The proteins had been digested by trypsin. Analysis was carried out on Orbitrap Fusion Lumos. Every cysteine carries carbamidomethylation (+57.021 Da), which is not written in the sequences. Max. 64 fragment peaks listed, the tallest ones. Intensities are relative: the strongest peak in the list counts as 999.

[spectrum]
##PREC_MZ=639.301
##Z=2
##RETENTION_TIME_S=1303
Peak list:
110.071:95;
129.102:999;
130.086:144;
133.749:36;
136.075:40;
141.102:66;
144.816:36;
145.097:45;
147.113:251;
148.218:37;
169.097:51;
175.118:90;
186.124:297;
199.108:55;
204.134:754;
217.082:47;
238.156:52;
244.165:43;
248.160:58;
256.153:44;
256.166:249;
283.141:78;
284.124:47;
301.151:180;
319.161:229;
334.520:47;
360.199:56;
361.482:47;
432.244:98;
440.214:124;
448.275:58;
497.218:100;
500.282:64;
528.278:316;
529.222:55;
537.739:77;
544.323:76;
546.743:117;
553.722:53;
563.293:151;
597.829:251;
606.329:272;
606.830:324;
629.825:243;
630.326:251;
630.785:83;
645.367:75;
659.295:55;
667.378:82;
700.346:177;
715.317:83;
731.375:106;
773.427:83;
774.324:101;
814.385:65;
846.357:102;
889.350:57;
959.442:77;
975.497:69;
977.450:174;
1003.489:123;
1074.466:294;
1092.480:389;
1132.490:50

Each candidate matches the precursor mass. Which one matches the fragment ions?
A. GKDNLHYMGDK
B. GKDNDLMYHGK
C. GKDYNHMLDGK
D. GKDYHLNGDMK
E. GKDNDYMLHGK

Option C. Matched b and y ions stand at 9 for A, 9 for B, 16 for C, 7 for D and 9 for E.

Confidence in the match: 0.99
Fragment ions: 110.071 -> imm. H | 129.102 -> y(1)-H2O | 130.086 -> y(1)-NH3 | 136.075 -> imm. Y | 147.113 -> y(1) | 169.097 -> b(2)-NH3 | 186.124 -> b(2) | 204.134 -> y(2) | 283.141 -> b(3)-H2O | 284.124 -> b(3)-NH3 | 301.151 -> b(3) | 319.161 -> y(3) | 432.244 -> y(4) | 497.218 -> int HMLD | 529.222 -> b(9)-NH3²⁺ | 537.739 -> b(9)²⁺ | 546.743 -> y(9)²⁺ | 630.785 -> precursor-NH3²⁺ | 700.346 -> y(6) | 715.317 -> b(6) | 814.385 -> y(7) | 846.357 -> b(7) | 959.442 -> b(8) | 977.450 -> y(8) | 1074.466 -> b(9) | 1092.480 -> y(9)
Probable second peptide in the scan: ATDSEQTAIANR (2+, m/z 638.81): 175.118 -> y(1) | 360.199 -> y(3) | 544.323 -> y(5) | 645.367 -> y(6) | 773.427 -> y(7)